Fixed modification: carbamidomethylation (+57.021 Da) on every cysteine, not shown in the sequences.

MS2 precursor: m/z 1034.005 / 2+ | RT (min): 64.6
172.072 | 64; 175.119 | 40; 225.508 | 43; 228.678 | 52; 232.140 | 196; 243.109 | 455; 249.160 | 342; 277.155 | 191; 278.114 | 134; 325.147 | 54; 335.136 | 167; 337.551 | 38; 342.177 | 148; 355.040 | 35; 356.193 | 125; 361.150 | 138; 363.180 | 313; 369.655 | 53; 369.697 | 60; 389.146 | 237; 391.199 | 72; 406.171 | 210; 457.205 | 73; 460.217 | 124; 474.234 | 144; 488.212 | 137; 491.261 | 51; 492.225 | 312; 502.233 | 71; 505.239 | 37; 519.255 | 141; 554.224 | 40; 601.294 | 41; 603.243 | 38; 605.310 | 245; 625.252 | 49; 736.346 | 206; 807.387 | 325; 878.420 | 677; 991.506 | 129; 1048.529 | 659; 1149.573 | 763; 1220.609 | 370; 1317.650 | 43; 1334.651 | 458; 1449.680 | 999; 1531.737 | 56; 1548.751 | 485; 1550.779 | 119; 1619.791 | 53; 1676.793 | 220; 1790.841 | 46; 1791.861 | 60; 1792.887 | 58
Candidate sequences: {"IYNGAVDNATGIAAMLEMGR": 0.99}
PTMs: none; Neutral mass: 2065.995 Da; Stretches of unproven order: I1-Y2
Fragment annotation: 1449.680: y14, 1149.573: y11, 878.420: y8, 1048.529: y10, 1548.751: y15, 1334.651: y13, 243.109: int. NGA, 1220.609: y12, 249.160: a2, 807.387: y7, 363.180: y3, 492.225: y4, 605.310: y5, 1676.793: y17, 406.171: int. YNGA, 736.346: y6, 232.140: y2, 277.155: b2, 335.136: int. YNG, 342.177: int. NGAV, 519.255: b5, 278.114: int. YN, 991.506: y9, 391.199: b3, 502.233: b5-NH3, 172.072: int. NG, 1531.737: y15-NH3, 1619.791: y16, 491.261: a5, 1790.841: y18, 601.294: b6-NH3, 175.119: y1

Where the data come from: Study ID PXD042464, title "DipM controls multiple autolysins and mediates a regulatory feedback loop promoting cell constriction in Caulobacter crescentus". The sample comes from Caulobacter vibrioides. Proteins were subjected to digestion with trypsin. Data were collected with HCD fragmentation on Q Exactive Plus.